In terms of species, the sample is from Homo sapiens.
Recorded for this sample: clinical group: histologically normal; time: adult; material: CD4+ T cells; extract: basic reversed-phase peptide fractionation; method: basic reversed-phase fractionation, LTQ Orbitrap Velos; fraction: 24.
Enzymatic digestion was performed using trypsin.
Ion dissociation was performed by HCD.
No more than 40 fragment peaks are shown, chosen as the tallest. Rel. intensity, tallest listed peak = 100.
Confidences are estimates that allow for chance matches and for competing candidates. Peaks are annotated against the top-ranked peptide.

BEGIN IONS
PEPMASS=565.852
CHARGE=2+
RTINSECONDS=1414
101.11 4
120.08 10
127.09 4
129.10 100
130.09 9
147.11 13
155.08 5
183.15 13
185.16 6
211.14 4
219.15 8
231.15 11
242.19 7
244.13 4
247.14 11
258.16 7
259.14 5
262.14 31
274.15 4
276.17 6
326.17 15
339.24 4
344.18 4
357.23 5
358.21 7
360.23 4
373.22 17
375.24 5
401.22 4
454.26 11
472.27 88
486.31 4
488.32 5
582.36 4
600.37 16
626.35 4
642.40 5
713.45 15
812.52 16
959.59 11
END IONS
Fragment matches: y(1)+ (147.11), y(2)+ (262.14), y(4)+ (472.27), y(5)+ (600.37), y(6)+ (713.45), y(6)++ (357.23), y(7)+ (812.52), y(8)+ (959.59), y(1)-H2O+ (129.10), y(1)-NH3+ (130.09), y(2)-H2O+ (244.13), y(4)-H2O+ (454.26), y(5)-H2O+ (582.36), b(3)-NH3+ (401.22), b(5)-NH3+ (642.40), internal PI-CO (183.15), internal PI (211.14), internal FV-CO (219.15), internal IK (242.19), internal FV (247.14), internal PID (326.17), internal IKP (339.24), internal FVI (360.23), internal FVIK (488.32), K immonium (101.11), F immonium (120.08)
Assignment: (+43.01)-KFVIKPIDK
Posterior probability: 99%
Formula: C54H91N13O13
Intensity explained: 82%
Cleavages seen: 7 of 8
Stretches of unproven order: P6-I7